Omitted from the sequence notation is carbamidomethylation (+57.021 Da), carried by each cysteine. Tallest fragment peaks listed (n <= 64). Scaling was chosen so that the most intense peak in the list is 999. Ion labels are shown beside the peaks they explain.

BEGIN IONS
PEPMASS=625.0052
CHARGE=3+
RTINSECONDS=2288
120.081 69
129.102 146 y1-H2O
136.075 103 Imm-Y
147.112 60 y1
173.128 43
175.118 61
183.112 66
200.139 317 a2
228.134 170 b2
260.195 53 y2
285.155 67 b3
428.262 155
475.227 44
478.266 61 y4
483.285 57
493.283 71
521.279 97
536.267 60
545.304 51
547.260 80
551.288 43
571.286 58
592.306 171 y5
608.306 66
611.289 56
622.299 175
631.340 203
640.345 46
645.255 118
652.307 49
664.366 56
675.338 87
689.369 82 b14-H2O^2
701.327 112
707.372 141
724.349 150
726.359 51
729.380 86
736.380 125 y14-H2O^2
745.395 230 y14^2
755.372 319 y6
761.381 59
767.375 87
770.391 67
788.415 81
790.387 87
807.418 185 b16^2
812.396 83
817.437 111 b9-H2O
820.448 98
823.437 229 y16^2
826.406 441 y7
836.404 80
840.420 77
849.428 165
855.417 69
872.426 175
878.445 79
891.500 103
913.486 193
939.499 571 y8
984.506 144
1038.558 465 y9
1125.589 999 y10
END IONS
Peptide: NLGVGLGHSVLAYNSMLK, 99%
Modified residues: none | Backbone bonds with an ion: 12 of 17 | Precursor neutral mass: 1871.994 Da | Order not shown by the fragments: N1-L2, G5-H8, S15-M16

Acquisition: The sample comes from Polytomella sp. SAG 198.80. Proteins were subjected to digestion with trypsin. Mass spectrometer used: Q Exactive HF.